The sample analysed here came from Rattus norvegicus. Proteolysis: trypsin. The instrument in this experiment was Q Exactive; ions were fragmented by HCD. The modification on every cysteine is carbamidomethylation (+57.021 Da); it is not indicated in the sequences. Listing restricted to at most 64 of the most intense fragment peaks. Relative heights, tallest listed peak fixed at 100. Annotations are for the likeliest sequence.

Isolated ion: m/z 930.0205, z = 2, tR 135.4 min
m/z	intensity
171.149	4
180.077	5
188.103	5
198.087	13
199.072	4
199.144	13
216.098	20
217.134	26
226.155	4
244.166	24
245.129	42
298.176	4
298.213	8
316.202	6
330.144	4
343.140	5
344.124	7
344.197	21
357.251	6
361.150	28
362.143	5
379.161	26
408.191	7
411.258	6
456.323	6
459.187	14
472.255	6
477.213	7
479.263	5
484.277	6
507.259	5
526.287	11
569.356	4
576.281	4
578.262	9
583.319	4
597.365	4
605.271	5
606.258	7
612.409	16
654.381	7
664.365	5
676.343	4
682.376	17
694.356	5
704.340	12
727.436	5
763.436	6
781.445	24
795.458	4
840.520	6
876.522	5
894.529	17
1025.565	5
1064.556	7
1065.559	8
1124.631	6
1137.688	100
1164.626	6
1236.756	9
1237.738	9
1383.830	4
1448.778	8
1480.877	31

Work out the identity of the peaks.
1137.688 [y11+]; 245.129 [int. PF]; 1480.877 [y14+]; 361.150 [b3-H2O+]; 379.161 [b3+]; 217.134 [int. PF-CO]; 244.166 [y2+]; 344.197 [int. PFV]; 216.098 [b2+]; 612.409 [y6+]; 459.187 [b4-NH3+]; 198.087 [b2-H2O+]; 199.144 [int. VV]; 704.340 [b6-H2O+]; 526.287 [int. PTVLD]; 1236.756 [y12+]; 606.258 [b5-NH3+]; 408.191 [int. YPF]; 357.251 [y3+]; 411.258 [int. PTVL]; 840.520 [y8+]; 456.323 [y4+]; 507.259 [int. YPFV]; 605.271 [b5-H2O+]; 727.436 [y7+]; 188.103 [a2+]; 298.176 [int. VPT]; 1383.830 [y13+]; 171.149 [int. VV-CO]; 199.072 [b2-NH3+]; 226.155 [y2-H2O+]

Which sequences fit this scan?
* QSYPFVPTVLDGVVLPK 99%